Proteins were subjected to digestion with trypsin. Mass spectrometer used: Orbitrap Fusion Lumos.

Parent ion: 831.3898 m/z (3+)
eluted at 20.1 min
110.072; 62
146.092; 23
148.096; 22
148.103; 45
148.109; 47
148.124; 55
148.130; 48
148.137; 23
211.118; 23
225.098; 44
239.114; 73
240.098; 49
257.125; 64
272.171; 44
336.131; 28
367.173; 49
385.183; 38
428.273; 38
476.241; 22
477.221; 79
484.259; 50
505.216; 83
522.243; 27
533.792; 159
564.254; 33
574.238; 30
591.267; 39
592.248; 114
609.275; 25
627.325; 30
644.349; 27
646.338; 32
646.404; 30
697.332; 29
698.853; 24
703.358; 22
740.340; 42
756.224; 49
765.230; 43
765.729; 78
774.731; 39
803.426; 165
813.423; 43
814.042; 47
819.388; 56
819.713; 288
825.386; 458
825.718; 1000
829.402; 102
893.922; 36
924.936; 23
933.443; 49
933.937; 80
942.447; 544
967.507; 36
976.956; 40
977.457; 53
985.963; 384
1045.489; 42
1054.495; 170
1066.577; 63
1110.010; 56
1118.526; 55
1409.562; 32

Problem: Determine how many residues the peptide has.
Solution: Residues: 23.

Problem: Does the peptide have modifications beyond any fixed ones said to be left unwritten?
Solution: No modification to report.

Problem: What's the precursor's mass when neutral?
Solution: The calculation (m/z − 1.00728) × 3 returns 2491.148 Da.

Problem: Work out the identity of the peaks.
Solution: prec-NH3³⁺ = 825.718, y18²⁺ = 942.447, prec-H2O³⁺ = 825.386, y19²⁺ = 985.963, y20²⁺ = 1054.495, y9²⁺ = 533.792, b5-NH3 = 592.248, y16²⁺ = 829.402, b9²⁺ = 505.216, y18-NH3²⁺ = 933.937, b2-H2O = 239.114, b2 = 257.125, y9 = 1066.577, immonium H = 110.072, y21-NH3²⁺ = 1110.010, y21²⁺ = 1118.526, y19-NH3²⁺ = 977.457, y8²⁺ = 484.259, y18-H2O²⁺ = 933.443, b2-NH3 = 240.098, b3-H2O = 367.173, y2 = 272.171, int(HS) = 225.098, y7-NH3 = 813.423, y20-H2O²⁺ = 1045.489, y19-H2O²⁺ = 976.956, b5-H2O = 591.267, y3 = 428.273, b3 = 385.183, y17²⁺ = 893.922, y8 = 967.507, b14-NH3 = 1409.562, y5-NH3 = 627.325, b4 = 522.243, y5 = 644.349, b5 = 609.275, y13²⁺ = 698.853

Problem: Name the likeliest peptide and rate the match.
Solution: QQQHSPESSSGSADVHSVSERPR (99%)

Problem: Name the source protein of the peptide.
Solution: Probable E3 ubiquitin-protein ligase HERC1 (HERC1, Q15751), residues 129 to 151.

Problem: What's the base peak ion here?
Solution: The m/z 825.718 peak is prec-NH3³⁺, meaning the whole peptide after loss of ammonia.

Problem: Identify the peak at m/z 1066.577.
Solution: mz=1066.577; ion=y9; description=the last 9 residues (VHSVSERPR), charge 1+

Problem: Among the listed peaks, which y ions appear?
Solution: y2, y3, y5, y8, y9, y13, y16, y17, y18, y19, y20 and y21.